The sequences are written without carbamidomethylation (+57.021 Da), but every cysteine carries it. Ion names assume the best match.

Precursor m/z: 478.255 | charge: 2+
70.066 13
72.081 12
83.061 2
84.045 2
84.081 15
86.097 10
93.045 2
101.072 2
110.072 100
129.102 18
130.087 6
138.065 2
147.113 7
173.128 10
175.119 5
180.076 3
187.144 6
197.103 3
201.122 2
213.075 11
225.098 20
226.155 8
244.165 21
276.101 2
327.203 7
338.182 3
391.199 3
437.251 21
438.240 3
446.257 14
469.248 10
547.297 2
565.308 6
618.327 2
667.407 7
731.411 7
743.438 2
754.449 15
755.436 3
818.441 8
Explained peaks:
ion	m/z
y1	147.113
y2	244.165
y3	391.199
y5	618.327
y6	731.411
y7	818.441
b2	225.098
b3	338.182
b4	437.251
b5	565.308
y1-H2O	129.102
y1-NH3	130.087
y2-H2O	226.155
y3-CH4SO	327.203
y7-CH4SO	754.449
b5-H2O	547.297
a2	197.103
parent-CH4SO++	446.257
parent-H2O++	469.248
internal SL-CO	173.128
internal SL	201.122
internal QM(ox)	276.101
P immonium	70.066
V immonium	72.081
Q-NH3 immonium	84.045
K-NH3 immonium	84.081
L/I immonium	86.097
Q immonium	101.072
H immonium	110.072
Top candidate: HSLVQM(ox)PK (99%)
PTMs: oxidation on M6; Elemental formula: C41H70N12O12S; Share of listed intensity explained: 89%; Backbone bonds with an ion: 7 of 7; Organism: Dreissena polymorpha; Observed mass: 954.495 Da

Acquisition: Derived from Dreissena polymorpha. Cleaved with trypsin. Instrument of acquisition: Q Exactive.